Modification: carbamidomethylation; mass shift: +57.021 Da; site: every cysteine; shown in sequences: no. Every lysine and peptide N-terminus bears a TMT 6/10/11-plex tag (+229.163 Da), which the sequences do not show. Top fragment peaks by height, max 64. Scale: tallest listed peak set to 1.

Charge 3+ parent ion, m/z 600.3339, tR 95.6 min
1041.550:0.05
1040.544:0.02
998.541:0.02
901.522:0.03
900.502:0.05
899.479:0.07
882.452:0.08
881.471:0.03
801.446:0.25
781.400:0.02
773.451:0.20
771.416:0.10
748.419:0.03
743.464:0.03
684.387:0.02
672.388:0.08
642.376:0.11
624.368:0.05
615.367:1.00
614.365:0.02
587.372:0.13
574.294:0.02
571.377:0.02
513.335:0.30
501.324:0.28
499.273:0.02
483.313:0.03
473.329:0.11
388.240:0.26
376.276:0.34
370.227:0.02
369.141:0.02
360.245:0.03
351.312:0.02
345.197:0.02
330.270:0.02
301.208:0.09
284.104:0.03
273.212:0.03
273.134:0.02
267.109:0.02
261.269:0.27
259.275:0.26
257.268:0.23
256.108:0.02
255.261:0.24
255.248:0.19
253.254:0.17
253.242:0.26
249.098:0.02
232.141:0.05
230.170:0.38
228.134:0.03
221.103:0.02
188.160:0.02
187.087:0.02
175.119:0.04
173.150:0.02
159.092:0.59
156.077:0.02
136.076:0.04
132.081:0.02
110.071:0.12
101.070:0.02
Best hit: ASINWVQEEHK (99%)
Modifications: only the fixed ones
Chemical formula: C75[13C]8H129N19[15N]2O23
Calculated mass: 1797.9779 Da
Intensity explained: 66%
Backbone bonds with an ion: 10 of 10
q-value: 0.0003
Protein match: 2-oxoglutarate dehydrogenase, mitochondrial (MGAL_10B090584, A0A8B6D0A9)
Protein positions: 924-934
Observed mass: 1797.980 Da
Order not shown by the fragments: none
Ion assignments:
m/z 101.070: immonium Q
m/z 110.071: immonium H
m/z 159.092: immonium W
m/z 228.134: internal IN
m/z 230.170: cleaved tag
m/z 249.098: internal EH-H2O
m/z 267.109: internal EH
m/z 273.212: a1
m/z 301.208: b1
m/z 360.245: a2
m/z 370.227: b2-H2O
m/z 376.276: y1
m/z 388.240: b2
m/z 473.329: a3
m/z 483.313: b3-H2O
m/z 501.324: b3
m/z 513.335: y2
m/z 587.372: a4
m/z 615.367: b4
m/z 624.368: y3-H2O
m/z 642.376: y3
m/z 771.416: y4
m/z 773.451: a5
m/z 801.446: b5
m/z 881.471: y5-H2O
m/z 882.452: y5-NH3
m/z 899.479: y5
m/z 998.541: y6

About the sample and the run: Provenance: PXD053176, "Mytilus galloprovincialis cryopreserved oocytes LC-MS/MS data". The biological source of the sample is Mytilus galloprovincialis. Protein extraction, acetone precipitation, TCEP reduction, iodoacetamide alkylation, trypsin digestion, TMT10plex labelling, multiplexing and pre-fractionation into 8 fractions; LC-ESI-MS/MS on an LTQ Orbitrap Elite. Experimental condition: material: oocytes; multiplexed conditions: seawater control, DMSO 1.5 M, ethylene glycol 1.5 M, each cryoprotectant with flash freezing or monitored slow freezing; fraction: 4. Enzyme used for proteolysis: trypsin. Acquired on LTQ Orbitrap Elite.